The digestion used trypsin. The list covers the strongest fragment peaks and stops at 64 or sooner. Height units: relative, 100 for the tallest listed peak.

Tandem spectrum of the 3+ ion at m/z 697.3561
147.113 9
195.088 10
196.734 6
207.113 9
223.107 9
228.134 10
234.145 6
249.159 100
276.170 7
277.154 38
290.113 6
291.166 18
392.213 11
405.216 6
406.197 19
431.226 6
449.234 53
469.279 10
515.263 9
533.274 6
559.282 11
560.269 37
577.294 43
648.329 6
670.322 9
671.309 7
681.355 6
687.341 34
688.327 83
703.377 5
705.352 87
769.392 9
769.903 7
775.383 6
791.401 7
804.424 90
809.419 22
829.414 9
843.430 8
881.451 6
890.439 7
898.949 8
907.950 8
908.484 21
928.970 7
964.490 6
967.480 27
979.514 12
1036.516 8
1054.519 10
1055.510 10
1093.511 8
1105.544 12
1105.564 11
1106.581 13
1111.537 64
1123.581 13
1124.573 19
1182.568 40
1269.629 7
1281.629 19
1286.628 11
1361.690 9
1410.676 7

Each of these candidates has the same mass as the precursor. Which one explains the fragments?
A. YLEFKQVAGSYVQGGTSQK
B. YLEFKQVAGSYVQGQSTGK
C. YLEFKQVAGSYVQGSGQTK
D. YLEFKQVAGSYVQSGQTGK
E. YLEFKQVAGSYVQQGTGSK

E - YLEFKQVAGSYVQQGTGSK.

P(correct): 99%
Fragment ions:
m/z 147.113: y1
m/z 228.134: int. QV
m/z 234.145: y2
m/z 249.159: a2
m/z 276.170: int. FK
m/z 277.154: b2
m/z 291.166: y3
m/z 392.213: y4
m/z 405.216: b6²⁺
m/z 406.197: b3
m/z 431.226: y5-H2O
m/z 449.234: y5
m/z 533.274: int. EFKQ
m/z 559.282: y6-H2O
m/z 560.269: y6-NH3
m/z 577.294: y6
m/z 681.355: b5
m/z 687.341: y7-H2O
m/z 688.327: y7-NH3
m/z 705.352: y7
m/z 769.392: y15²⁺
m/z 791.401: b6-H2O
m/z 804.424: y8
m/z 809.419: b6
m/z 898.949: y17-NH3²⁺
m/z 908.484: b7
m/z 928.970: b17²⁺
m/z 967.480: y9
m/z 979.514: b8
m/z 1036.516: y10-H2O
m/z 1054.519: y10
m/z 1093.511: y11-H2O
m/z 1105.564: b10-H2O
m/z 1111.537: y11
m/z 1123.581: b10
m/z 1182.568: y12
m/z 1269.629: b11-NH3
m/z 1281.629: y13
m/z 1286.628: b11